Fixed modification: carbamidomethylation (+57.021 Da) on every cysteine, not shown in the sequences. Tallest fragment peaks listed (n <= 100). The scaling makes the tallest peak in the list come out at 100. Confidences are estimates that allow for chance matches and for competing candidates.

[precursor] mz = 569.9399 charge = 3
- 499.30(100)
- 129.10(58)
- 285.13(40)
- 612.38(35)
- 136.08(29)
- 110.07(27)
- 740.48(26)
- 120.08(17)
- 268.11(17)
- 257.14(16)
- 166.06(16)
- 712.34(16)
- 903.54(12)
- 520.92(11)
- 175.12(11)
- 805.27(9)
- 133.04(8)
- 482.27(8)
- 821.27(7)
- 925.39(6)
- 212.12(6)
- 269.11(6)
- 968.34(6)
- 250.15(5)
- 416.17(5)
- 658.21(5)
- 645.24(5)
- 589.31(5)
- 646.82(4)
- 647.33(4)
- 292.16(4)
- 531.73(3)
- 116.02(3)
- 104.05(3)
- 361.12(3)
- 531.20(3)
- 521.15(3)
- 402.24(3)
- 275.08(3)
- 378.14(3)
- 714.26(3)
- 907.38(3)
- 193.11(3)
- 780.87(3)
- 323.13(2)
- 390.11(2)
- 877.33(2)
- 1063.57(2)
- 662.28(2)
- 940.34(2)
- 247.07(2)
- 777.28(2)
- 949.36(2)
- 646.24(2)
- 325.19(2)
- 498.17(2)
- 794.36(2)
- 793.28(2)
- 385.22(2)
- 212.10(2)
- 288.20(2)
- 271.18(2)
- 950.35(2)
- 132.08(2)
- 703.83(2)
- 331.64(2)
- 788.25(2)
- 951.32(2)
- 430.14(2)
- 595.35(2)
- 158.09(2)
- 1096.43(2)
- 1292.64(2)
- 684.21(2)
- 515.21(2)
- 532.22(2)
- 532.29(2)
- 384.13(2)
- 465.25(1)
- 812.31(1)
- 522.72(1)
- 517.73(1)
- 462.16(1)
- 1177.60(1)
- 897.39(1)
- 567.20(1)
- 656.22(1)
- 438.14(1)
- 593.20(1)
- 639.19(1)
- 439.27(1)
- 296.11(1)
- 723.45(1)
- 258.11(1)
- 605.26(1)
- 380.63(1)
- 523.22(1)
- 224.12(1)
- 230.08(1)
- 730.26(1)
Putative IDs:
1. FHMDNCYKIPNIR (0.99)
Modifications: only the fixed ones; Chemical formula: C75H114N22O20S2; Explained intensity: 71%; Backbone bonds with an ion: 12 of 12; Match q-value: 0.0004; Source protein: Xanthine dehydrogenase/oxidase (XDH, P47989); Position in protein: 884-896; Precursor neutral mass: 1706.798 Da; Peptide ends: one end was not made by the enzyme
Ion assignments: y1 (175.12), y2 (288.20), y3 (402.24), y4 (499.30), y4^2 (250.15), y5 (612.38), y6 (740.48), y7 (903.54), y8 (1063.57), y8^2 (532.29), y9 (1177.60), y9^2 (589.31), y10 (1292.64), y10^2 (646.82), y11^2 (712.34), y12^2 (780.87), y12^3 (520.92), b2 (285.13), b3 (416.17), b4 (531.20), b5 (645.24), b5^2 (323.13), b6 (805.27), b7 (968.34), b8 (1096.43), b9^2 (605.26), y1-NH3 (158.09), y2-NH3 (271.18), y3-NH3 (385.22), y4-NH3 (482.27), y5-NH3 (595.35), y6-NH3 (723.45), y11-NH3^2 (703.83), b6-NH3 (788.25), a2 (257.14), a6 (777.28), a7 (940.34), DN internal (230.08), MD internal (247.07), HM internal (269.11), NC internal (275.08), YK internal (292.16), IPN internal (325.19), MDN internal (361.12), HMD internal (384.13), DNC internal (390.11), NCY internal (438.14), HMDN internal (498.17), MDNC internal (521.15), imm. M (104.05), imm. H (110.07), imm. F (120.08), imm. C(cam) (133.04), imm. Y (136.08)

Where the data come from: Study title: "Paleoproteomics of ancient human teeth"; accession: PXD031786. The sample comes from Homo sapiens. Conditions of this sample: material: ancient tooth. Proteolysis: trypsin. Instrument for these spectra: Orbitrap Exploris 480.